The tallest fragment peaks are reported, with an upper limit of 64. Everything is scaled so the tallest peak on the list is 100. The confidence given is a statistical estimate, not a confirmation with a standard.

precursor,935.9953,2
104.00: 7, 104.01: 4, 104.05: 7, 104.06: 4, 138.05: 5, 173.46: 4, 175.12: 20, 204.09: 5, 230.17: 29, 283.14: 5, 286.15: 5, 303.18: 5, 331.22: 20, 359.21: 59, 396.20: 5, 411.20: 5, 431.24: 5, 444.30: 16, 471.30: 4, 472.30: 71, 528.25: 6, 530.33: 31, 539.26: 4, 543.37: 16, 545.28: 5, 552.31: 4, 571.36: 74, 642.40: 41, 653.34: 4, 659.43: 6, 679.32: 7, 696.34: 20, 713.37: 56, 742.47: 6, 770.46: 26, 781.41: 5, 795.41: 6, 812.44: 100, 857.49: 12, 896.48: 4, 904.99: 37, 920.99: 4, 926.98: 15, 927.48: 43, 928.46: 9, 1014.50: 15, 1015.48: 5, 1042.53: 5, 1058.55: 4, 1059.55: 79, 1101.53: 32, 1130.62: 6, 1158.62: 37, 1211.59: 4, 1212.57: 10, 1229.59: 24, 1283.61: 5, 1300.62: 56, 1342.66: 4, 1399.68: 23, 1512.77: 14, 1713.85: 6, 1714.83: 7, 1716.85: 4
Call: [TMT6plex]-ELVAQSSDVPANQQR
Confidence in the match: 99%
Chemical formula: C75[13C]4H132N23[15N]O28 | Mass error: +0.7 ppm | Share of listed intensity explained: 79% | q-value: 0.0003 | Neutral mass: 1869.976 Da | Residues the ladder does not order: S7-D8, P10-A11
Explained peaks: y7 812.44, b8 1059.55, b3 571.36, b2 472.30, b1 359.21, y12 1300.62, y6 713.37, b4 642.40, b9 1158.62, y10 1101.53, cleaved tag 230.17, b5 770.46, y11 1229.59, y13 1399.68, y1 175.12, y6-NH3 696.34, a1 331.22, a3 543.37, a2 444.30, p-H2O 2+ 926.98, y9 1014.50, y14 1512.77, b6 857.49, y11-NH3 1212.57, a9 1130.62, y7-NH3 795.41, y4-NH3 528.25, PAN internal 283.14, b8-NH3 1042.53, PANQ internal 411.20, y3 431.24, y4 545.28, y12-NH3 1283.61, y2 303.18, y2-NH3 286.15, PANQQ internal 539.26

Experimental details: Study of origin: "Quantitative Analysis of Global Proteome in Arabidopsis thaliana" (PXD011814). Derived from Arabidopsis thaliana. Experimental condition: material: seedling. The digest was prepared with trypsin. The spectra come from Q Exactive, and fragmentation was by HCD.